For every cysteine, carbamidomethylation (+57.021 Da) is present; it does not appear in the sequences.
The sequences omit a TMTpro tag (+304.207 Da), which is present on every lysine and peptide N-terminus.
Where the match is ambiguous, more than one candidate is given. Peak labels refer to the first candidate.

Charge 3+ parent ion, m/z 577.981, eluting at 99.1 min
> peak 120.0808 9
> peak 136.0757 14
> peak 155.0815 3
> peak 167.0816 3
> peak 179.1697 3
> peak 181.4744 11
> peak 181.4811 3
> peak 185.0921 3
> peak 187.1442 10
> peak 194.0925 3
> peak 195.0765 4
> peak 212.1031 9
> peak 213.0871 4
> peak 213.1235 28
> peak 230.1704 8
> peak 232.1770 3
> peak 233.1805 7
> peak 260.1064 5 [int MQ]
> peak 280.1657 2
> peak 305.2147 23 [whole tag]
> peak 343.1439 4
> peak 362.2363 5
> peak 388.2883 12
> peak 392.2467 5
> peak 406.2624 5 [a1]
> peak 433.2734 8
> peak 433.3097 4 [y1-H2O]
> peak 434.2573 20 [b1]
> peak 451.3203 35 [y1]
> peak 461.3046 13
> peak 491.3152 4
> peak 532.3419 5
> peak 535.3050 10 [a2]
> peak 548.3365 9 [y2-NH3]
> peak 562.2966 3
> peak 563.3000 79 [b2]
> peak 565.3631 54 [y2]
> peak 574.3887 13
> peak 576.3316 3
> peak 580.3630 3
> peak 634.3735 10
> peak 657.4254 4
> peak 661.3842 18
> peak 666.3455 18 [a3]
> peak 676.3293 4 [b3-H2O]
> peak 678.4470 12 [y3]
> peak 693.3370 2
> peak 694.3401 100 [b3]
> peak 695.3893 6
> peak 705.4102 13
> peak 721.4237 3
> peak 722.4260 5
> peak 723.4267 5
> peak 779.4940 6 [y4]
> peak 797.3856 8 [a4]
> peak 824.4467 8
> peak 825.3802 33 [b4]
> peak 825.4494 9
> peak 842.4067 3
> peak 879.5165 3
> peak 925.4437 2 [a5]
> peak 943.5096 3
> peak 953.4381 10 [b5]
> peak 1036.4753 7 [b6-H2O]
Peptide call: EEMMQTLNK (firm, 99%)
Modified residues: only the fixed ones
Elemental formula: C61[13C]14H128N14[15N]4O23S2
Intensity explained: 60%
Cleavages seen: 8 of 8
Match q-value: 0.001
Residues whose order the peaks leave open: none

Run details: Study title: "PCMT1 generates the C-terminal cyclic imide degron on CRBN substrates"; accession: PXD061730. Species in the dataset: Homo sapiens and Mus musculus. The study tests whether the enzyme PCMT1 forms the C-terminal cyclic imide degron recognised by cereblon (CRBN), and how PCMT1 and CRBN regulate substrates such as GLUL and PPA1. The deposited runs are high-pH fractions of one TMT-multiplexed proteome of hippocampus from wild-type and Crbn knockout mice, with 4 mice per genotype. Proteolytic enzyme: trypsin. Fragmentation by HCD; spectra measured on Orbitrap Eclipse.